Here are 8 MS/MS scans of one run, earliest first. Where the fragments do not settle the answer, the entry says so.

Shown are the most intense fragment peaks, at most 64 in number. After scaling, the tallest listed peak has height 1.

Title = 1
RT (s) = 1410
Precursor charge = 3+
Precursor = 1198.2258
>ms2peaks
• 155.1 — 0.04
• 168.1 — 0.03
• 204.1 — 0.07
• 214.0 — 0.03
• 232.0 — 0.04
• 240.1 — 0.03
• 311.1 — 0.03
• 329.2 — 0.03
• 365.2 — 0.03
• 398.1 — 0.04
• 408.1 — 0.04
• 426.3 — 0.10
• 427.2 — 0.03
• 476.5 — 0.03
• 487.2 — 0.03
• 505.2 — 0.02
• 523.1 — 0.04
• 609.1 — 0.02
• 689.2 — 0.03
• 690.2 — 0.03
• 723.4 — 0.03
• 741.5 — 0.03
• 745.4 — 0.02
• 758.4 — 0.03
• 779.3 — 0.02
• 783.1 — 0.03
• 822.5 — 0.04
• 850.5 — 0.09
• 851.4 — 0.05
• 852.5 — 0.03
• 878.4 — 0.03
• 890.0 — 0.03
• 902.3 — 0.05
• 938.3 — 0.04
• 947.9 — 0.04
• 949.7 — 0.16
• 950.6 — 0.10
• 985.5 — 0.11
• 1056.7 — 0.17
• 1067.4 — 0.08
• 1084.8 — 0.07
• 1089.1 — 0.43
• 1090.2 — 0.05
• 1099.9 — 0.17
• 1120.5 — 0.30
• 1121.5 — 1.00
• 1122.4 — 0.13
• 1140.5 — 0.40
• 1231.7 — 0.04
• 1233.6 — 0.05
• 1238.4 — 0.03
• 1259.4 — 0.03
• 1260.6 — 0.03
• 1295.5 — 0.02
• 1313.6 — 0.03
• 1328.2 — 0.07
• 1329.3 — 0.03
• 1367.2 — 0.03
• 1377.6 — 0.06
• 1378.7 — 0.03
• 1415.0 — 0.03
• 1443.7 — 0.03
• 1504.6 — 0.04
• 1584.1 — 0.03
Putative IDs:
1) SSGPPPPSGSSGSEAAAGAAAPASQ[+0.9840]HPATGTGAVQTEAM[+15.9949]K	0.60
2) SSGPPPPSGSSGSEAAAGAAAPASQHPATGTGAVQTEAM[+15.9949]K at M+1	0.05
3) none of these	0.35
The 1 Da shift has two readings: isotope or deamidation.
Identified fragments for the leading candidate:
1121.5,y37^3
1089.1,y36^3
1140.5,y38^3
1120.5,y24^2
1099.9,b26-H2O^2 or b26-NH3^2
1056.7,y22^2 or y35^3
985.5,y20^2
426.3,b5
204.1,a3
1328.2,y29^2
523.1,b6
822.5,y7
938.3,b11
232.0,b3
329.2,b4
427.2,b5 isotope
723.4,y6
1443.7,y32^2
365.2,y3
505.2,b6-H2O

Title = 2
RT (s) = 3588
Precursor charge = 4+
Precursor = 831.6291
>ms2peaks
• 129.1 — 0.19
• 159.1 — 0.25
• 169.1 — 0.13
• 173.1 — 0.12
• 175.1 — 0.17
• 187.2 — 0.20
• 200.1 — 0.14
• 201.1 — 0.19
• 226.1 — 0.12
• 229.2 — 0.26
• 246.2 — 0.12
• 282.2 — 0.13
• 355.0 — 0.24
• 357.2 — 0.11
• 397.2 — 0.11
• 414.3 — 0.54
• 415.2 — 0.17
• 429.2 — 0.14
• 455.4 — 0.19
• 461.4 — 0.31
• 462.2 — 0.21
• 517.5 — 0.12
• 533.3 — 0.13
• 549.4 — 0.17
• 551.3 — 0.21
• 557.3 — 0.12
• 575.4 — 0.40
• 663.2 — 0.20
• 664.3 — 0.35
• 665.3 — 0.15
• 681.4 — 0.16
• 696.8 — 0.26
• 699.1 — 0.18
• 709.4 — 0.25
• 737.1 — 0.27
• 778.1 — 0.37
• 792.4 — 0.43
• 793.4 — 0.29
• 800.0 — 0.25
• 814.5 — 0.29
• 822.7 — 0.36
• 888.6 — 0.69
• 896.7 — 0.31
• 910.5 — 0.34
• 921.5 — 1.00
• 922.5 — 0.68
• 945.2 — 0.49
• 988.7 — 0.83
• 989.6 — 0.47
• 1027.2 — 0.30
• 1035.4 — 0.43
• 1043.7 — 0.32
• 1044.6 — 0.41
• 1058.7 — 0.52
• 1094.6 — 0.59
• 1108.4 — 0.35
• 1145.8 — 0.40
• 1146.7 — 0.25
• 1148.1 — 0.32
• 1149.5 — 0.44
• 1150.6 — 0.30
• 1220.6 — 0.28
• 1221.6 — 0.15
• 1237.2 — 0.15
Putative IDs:
1) RGTFSDQELDAQSLDDEDDSLQHAVHPALN	0.90
PTMs: none; Monoisotopic mass: 3322.4974 Da; Source protein: SLAIN motif-containing protein 2 (Slain2, Q8CI08)
Identified fragments:
921.5,b8
988.7,y18^2
888.6,y16^2
922.5,b8 isotope
414.3,y4
945.2,y17^2
1149.5,b10
792.4,b7
1145.8,y21^2
575.4,b10^2
664.3,b6
461.4,b8^2
1027.2,b28^3
1150.6,b10 isotope
1220.6,b11
229.2,y2-NH3
551.3,y5
129.1,a1
415.2,y4 isotope
549.4,b5
1221.6,b11 isotope
665.3,b6 isotope
533.3,y5-H2O
246.2,y2

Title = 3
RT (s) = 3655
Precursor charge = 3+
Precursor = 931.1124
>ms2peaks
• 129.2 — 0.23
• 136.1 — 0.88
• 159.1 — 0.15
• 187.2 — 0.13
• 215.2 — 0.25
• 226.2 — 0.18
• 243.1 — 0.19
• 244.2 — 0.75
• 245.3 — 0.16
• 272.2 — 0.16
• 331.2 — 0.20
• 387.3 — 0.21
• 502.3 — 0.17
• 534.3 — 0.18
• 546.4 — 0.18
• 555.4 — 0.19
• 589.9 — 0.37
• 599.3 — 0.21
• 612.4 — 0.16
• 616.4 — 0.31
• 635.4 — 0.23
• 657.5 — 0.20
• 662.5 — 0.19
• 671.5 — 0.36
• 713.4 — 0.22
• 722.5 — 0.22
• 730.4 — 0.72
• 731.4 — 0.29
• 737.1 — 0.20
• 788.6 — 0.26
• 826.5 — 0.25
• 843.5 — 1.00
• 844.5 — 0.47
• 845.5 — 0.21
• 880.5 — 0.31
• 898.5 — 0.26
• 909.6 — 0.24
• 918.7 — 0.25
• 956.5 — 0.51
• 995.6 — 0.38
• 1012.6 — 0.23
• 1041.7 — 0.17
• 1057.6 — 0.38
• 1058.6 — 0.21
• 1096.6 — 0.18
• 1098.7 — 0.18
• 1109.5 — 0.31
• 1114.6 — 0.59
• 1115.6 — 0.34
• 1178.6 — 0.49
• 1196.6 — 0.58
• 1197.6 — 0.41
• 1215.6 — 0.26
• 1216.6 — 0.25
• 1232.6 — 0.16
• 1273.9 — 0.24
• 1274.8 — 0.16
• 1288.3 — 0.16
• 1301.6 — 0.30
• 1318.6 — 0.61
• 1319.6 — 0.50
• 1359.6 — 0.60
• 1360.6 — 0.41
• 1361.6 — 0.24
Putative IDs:
1) ELLDKMLADDAEAGAEDEKEVEELK at M+1	0.70
2) none of these	0.30
Identified fragments:
843.5,b7
730.4,b6
1318.6,y11
1319.6,y11 isotope
844.5,b7 isotope
1301.6,y11-NH3
731.4,b6 isotope
788.6,y14^2
1215.6,b11
215.2,a2
1216.6,b11 isotope
826.5,b7-NH3
129.2,y1-H2O
713.4,b6-NH3
599.3,b5 or y5-H2O
737.1,b14^2
243.1,b2
1096.6,y20^2
502.3,y8^2

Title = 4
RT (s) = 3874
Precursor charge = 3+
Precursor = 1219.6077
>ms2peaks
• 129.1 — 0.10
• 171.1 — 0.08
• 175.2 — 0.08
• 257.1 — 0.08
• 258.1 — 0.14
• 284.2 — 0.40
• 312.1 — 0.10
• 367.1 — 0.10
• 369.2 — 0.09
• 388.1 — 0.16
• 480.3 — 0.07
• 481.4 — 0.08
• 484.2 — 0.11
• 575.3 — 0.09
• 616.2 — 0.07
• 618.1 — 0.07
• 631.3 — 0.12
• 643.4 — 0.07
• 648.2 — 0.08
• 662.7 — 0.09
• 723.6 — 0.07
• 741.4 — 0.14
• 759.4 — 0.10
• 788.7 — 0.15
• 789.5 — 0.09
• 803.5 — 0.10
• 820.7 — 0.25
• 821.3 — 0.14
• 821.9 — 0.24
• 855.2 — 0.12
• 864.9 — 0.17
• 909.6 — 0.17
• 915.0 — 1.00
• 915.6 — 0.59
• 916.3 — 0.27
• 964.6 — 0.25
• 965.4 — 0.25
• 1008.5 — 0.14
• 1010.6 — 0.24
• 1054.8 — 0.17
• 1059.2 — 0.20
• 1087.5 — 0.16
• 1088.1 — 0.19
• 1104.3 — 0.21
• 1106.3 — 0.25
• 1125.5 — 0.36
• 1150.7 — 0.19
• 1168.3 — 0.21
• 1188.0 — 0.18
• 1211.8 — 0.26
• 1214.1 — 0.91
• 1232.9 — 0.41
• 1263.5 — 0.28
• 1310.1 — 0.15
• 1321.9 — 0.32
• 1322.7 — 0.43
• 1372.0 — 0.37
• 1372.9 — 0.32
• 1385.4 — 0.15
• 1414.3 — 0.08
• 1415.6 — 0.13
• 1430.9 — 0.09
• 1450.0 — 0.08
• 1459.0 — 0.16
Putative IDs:
1) LGLLSQESADGYSHLREAPADEDIDTLKQDLQK at M+1	0.35
2) none of these	0.65
Identified fragments:
284.2,b3
1321.9,y23^2
1211.8,y21^2
965.4,y17^2
1106.3,b21^2
964.6,b18^2
1168.3,y20^2
864.9,b16^2 or y15^2
1087.5,y29^3
388.1,y3
741.4,b7
258.1,y2-NH3
631.3,y5
484.2,b5
129.1,y1-H2O
759.4,y6
369.2,a4
171.1,b2
1450.0,y26-NH3^2
257.1,y2-H2O
643.4,b18^3
618.1,b12^2

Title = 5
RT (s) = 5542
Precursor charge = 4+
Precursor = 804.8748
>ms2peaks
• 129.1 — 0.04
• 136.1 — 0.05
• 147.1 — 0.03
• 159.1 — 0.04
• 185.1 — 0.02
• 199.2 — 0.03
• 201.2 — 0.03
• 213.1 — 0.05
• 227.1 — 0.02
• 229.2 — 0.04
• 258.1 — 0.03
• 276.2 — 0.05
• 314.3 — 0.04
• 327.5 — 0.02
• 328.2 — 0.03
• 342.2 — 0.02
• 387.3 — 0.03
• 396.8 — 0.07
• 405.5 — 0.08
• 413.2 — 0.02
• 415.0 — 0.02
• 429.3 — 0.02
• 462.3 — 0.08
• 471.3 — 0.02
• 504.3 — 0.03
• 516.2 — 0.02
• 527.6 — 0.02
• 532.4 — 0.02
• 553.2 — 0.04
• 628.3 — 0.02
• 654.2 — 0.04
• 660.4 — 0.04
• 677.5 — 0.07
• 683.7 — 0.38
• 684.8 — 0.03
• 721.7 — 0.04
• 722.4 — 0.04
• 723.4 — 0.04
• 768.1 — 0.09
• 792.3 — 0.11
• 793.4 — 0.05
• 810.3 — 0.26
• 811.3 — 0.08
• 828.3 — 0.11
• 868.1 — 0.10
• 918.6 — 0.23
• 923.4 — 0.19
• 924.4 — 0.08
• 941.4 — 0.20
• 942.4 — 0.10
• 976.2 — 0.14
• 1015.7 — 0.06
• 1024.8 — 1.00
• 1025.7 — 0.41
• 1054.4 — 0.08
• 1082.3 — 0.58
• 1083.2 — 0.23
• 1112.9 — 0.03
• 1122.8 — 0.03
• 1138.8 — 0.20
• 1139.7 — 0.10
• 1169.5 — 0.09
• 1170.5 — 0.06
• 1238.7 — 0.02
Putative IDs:
1) RGS[+79.9663]GDTSSLIDPDTSLSELRESLSEVEEK	0.95
PTMs: phosphorylation on S3; Monoisotopic mass: 3215.4719 Da; Source protein: Leucine-rich repeat flightless-interacting protein 2 (Lrrfip2, Q91WK0)
Identified fragments:
1024.8,y18^2
1082.3,y19^2
683.7,y18^3
810.3,b8-H2O
918.6,y16^2
1138.8,y20^2
941.4,b9
923.4,b9-H2O
976.2,y17^2
828.3,b8
868.1,y15^2
942.4,b9 isotope
1169.5,b11
768.1,y13^2
1054.4,b10
1170.5,b11 isotope
276.2,y2
654.2,b6
553.2,b5
387.3,y3-H2O
504.3,y4
258.1,y2-H2O
147.1,y1
471.3,b9^2

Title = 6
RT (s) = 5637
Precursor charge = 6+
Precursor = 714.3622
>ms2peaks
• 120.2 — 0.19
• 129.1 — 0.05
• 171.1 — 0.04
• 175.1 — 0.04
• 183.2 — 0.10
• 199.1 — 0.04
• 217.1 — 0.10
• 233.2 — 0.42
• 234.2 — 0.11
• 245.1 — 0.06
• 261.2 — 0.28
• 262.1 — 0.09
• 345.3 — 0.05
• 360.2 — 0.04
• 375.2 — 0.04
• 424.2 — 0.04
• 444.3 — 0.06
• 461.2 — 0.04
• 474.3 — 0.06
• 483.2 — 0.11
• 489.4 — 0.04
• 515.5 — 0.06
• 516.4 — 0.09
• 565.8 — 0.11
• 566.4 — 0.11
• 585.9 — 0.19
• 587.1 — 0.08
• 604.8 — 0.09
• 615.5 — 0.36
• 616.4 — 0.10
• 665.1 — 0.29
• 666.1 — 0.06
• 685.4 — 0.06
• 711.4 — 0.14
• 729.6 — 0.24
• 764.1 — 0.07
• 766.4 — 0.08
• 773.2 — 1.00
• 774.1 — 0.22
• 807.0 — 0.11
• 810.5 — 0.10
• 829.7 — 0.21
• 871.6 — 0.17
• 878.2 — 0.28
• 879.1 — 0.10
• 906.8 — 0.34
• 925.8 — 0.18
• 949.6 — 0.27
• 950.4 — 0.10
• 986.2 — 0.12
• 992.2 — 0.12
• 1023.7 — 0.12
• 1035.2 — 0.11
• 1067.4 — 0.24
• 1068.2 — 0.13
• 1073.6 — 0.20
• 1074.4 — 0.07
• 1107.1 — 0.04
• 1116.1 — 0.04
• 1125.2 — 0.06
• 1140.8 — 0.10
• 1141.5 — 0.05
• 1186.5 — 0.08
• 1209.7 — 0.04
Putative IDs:
1) LFVGGLNFNTDEQALEDHFSSFGPISEVVVVKDRETQR at M+1	0.95
PTMs: none; Monoisotopic mass: 4279.1186 Da; Source protein: RNA-binding protein 3 (Rbm3, O89086)
Identified fragments:
773.2,y13^2
233.2,a2
615.5,y10^2
906.8,y16^2
665.1,y11^2
878.2,y15^2
261.2,b2
729.6,y12^2
1067.4,y19^2 or y28-H2O^3
829.7,y14^2
1073.6,y28^3
120.2,imm. F
925.8,y24^3
711.4,prec-H2O^6
1023.7,y18^2
992.2,y26^3 or b18-H2O^2
1035.2,y27^3
565.8,y9^2
1140.8,y20^2
474.3,b5
345.3,y5^2
1107.1,y29^3
175.1,y1
360.2,b3

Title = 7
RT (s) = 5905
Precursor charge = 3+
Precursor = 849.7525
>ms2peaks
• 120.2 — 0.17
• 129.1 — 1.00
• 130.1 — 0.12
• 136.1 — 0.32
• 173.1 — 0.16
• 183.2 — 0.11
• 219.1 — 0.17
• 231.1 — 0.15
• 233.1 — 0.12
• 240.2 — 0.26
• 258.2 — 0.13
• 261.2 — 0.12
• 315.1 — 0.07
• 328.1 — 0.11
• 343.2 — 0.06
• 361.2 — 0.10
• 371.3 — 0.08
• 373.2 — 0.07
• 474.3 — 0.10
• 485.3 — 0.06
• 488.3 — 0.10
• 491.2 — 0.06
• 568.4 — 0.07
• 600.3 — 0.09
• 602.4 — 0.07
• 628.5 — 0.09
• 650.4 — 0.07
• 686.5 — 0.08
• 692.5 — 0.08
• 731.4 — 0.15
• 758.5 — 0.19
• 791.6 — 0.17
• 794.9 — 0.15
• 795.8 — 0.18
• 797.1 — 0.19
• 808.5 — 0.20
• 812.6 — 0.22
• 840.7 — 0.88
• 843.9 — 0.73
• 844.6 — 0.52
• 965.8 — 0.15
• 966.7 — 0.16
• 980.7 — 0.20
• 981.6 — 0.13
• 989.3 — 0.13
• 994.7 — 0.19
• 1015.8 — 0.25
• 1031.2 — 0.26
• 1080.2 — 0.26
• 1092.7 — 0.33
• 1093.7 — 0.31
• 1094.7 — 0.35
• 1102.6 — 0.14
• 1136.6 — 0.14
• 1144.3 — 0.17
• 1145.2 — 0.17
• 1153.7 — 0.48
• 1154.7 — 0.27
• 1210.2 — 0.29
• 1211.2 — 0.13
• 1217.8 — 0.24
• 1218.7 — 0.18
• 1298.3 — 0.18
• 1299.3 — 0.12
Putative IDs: unassigned

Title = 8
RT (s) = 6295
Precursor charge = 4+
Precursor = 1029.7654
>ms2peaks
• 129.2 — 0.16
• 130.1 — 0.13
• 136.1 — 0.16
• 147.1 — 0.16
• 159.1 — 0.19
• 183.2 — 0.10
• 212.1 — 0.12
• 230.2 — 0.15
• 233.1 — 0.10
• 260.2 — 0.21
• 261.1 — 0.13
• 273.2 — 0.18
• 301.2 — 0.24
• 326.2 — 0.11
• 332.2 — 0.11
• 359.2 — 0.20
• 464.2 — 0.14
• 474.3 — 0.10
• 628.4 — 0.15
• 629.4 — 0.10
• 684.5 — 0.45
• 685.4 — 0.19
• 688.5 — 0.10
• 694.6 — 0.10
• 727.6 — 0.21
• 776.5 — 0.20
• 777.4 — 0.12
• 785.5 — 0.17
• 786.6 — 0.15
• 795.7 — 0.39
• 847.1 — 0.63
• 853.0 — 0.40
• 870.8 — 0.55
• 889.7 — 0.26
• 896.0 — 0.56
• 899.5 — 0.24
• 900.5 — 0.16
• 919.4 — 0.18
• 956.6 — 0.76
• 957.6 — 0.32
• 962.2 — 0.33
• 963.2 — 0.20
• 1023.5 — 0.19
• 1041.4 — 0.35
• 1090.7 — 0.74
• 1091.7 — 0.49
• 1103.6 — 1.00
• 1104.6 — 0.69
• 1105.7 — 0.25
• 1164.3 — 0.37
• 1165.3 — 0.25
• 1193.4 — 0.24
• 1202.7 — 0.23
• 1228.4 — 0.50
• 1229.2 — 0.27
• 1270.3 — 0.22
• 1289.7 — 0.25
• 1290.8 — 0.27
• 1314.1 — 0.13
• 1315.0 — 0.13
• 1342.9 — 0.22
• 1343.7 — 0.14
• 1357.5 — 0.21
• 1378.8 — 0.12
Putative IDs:
1) NWYQGDNHNKPMNPLITGVFGATAGAASVFGNTPLDVIK at M+1	0.35
2) NWYQGDNHNKPMN[+0.9840]PLITGVFGATAGAASVFGNTPLDVIK	0.15
3) NWYQGDN[+0.9840]HNKPMNPLITGVFGATAGAASVFGNTPLDVIK	0.10
4) NWYQGDNHN[+0.9840]KPMNPLITGVFGATAGAASVFGNTPLDVIK	0.10
5) none of these	0.30
Identified fragments for the leading candidate:
1103.6,y10
956.6,y9
1090.7,b19^2
1104.6,y10 isotope
1228.4,b22^2
684.5,y6
853.0,b23^3
795.7,b21^3
1164.3,b20^2
1041.4,b18^2
962.2,b16^2
957.6,y9 isotope
1289.7,y12
301.2,b2
899.5,y8
1202.7,y11
1342.9,b25^2
260.2,y2
727.6,b19^3
359.2,y3
776.5,b20^3
159.1,imm. W
685.4,y6 isotope
919.4,b26^3
273.2,a2
785.5,y7
147.1,y1
129.2,y1-H2O
900.5,y8 isotope
136.1,imm. Y
464.2,b3
1314.1,b24^2
474.3,y4

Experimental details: The sample was obtained from Mus musculus. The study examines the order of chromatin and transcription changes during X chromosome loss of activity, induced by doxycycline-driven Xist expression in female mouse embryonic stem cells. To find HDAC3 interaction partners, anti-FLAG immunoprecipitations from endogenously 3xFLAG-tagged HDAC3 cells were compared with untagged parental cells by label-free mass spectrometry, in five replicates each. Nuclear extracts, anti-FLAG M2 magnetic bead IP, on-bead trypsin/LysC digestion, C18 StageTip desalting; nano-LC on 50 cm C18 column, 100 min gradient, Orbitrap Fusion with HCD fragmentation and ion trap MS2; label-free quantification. The sample: strain: TX1072 female embryonic stem cell line or derived clone; material: embryonic stem cell nuclear extract; extract: anti-FLAG immunoprecipitation, on-bead digest. For digestion, trypsin was used. Spectra from Orbitrap Fusion, fragmentation method HCD. The fragment scans are low resolution (about ±0.5 m/z).